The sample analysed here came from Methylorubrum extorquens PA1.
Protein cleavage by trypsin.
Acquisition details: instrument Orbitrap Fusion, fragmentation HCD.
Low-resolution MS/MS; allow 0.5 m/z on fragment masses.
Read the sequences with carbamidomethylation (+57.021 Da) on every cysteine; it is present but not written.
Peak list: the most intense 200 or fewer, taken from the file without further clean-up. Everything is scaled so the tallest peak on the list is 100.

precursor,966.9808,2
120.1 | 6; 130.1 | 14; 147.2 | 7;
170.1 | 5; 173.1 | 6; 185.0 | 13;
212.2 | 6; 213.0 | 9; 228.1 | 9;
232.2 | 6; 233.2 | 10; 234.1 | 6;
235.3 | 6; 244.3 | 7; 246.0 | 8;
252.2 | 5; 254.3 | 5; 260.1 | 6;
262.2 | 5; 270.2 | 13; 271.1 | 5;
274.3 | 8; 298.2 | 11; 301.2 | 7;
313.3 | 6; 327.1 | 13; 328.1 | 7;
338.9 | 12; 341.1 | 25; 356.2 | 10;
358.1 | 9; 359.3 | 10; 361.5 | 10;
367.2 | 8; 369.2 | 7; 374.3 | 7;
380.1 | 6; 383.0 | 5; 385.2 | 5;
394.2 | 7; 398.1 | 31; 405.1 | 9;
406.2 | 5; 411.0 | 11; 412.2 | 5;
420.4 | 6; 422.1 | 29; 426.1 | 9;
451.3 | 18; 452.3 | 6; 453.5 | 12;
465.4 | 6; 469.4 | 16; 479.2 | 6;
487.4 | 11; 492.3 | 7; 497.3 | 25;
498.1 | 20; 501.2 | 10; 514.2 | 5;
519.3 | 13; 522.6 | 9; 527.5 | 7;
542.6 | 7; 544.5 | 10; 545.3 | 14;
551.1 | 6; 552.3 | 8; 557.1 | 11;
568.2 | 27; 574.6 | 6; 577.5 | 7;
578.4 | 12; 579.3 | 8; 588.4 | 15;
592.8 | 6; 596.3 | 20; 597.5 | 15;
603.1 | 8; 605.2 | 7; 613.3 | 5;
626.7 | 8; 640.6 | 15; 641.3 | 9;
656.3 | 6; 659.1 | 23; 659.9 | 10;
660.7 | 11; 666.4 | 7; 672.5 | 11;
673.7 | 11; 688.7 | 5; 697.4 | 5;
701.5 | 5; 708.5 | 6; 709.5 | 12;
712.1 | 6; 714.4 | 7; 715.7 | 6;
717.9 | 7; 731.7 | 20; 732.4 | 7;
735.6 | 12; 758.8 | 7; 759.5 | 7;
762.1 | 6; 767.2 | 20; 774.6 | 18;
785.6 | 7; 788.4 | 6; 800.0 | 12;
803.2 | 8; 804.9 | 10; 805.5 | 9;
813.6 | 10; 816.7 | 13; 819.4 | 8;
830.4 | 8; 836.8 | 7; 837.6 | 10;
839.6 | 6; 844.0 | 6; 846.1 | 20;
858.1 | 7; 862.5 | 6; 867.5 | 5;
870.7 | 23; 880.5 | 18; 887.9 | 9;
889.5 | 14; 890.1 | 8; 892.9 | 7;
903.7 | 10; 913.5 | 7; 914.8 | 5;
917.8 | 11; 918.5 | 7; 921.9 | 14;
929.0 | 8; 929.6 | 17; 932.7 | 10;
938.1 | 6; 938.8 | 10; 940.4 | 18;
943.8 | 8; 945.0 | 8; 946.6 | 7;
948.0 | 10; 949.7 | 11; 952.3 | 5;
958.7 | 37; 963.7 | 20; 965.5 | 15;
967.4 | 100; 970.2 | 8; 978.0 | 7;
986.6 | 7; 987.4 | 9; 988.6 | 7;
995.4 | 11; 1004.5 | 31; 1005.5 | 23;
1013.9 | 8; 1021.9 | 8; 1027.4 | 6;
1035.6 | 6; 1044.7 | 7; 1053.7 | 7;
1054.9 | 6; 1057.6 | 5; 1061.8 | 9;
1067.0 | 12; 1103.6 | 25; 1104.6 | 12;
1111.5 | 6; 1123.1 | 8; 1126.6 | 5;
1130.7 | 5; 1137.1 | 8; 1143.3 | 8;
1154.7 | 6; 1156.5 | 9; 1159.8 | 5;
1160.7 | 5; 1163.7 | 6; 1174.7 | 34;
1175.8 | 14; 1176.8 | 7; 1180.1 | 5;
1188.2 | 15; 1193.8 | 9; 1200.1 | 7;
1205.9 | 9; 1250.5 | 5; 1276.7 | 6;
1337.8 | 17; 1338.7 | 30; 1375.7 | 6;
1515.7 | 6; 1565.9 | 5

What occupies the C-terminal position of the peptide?
K (lysine).

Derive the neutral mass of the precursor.
Evaluating 2 × (m/z − 1.00728) gives 1931.947 Da.

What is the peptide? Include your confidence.
VGPDGAVYAVTEDDGQIVK 0.99

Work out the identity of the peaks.
147.2 y(1)
359.3 y(3)
487.4 y(4)
544.5 y(5)
774.6 y(7)
1004.5 y(9)
1103.6 y(10)
1174.7 y(11)
1337.8 y(12)
254.3 b(3)
369.2 b(4)
497.3 b(6)
596.3 b(7)
759.5 b(8)
830.4 b(9)
929.6 b(10)
228.1 y(2)-H2O
479.2 b(6)-H2O
1005.5 y(9) 13C
1104.6 y(10) 13C
1175.8 y(11) 13C